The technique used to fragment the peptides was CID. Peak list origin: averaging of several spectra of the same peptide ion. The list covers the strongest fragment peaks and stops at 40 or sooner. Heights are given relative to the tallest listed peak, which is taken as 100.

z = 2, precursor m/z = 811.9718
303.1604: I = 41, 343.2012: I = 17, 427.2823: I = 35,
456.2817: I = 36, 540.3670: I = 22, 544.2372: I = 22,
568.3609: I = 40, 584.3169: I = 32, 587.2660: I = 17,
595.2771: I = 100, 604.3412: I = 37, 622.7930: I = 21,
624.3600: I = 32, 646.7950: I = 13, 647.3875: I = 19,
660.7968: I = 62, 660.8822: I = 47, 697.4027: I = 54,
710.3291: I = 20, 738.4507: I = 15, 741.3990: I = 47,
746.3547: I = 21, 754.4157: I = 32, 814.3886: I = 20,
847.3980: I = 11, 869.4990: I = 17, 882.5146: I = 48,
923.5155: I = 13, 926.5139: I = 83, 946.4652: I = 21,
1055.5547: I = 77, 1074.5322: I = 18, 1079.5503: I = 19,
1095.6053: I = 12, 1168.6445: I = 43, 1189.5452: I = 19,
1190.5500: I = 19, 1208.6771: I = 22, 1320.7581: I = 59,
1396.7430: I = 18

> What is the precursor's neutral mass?
1621.929 Da, obtained as 2 × (m/z − 1.00728).

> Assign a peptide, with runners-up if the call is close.
ILDILEGKPDLIIGN
Posterior probability: 0.99
Alternatives: n/a

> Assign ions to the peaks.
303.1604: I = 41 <y3>, 343.2012: I = 17 <?>, 427.2823: I = 35 <?>,
456.2817: I = 36 <?>, 540.3670: I = 22 <a5>, 544.2372: I = 22 <?>,
568.3609: I = 40 <b5>, 584.3169: I = 32 <?>, 587.2660: I = 17 <?>,
595.2771: I = 100 <?>, 604.3412: I = 37 <b11²⁺>, 622.7930: I = 21 <?>,
624.3600: I = 32 <?>, 646.7950: I = 13 <?>, 647.3875: I = 19 <?>,
660.7968: I = 62 <?>, 660.8822: I = 47 <b12²⁺>, 697.4027: I = 54 <b6>,
710.3291: I = 20 <?>, 738.4507: I = 15 <?>, 741.3990: I = 47 <y7>,
746.3547: I = 21 <?>, 754.4157: I = 32 <b7>, 814.3886: I = 20 <?>,
847.3980: I = 11 <?>, 869.4990: I = 17 <y8>, 882.5146: I = 48 <b8>,
923.5155: I = 13 <?>, 926.5139: I = 83 <y9>, 946.4652: I = 21 <?>,
1055.5547: I = 77 <y10>, 1074.5322: I = 18 <?>, 1079.5503: I = 19 <?>,
1095.6053: I = 12 <?>, 1168.6445: I = 43 <y11>, 1189.5452: I = 19 <?>,
1190.5500: I = 19 <?>, 1208.6771: I = 22 <?>, 1320.7581: I = 59 <b12>,
1396.7430: I = 18 <y13>

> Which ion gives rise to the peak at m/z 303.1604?
The annotation at m/z 303.1604 is y3, which stands for the last 3 residues (IGN), charge 1+.

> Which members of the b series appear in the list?
b5, b6, b7, b8, b11 and b12.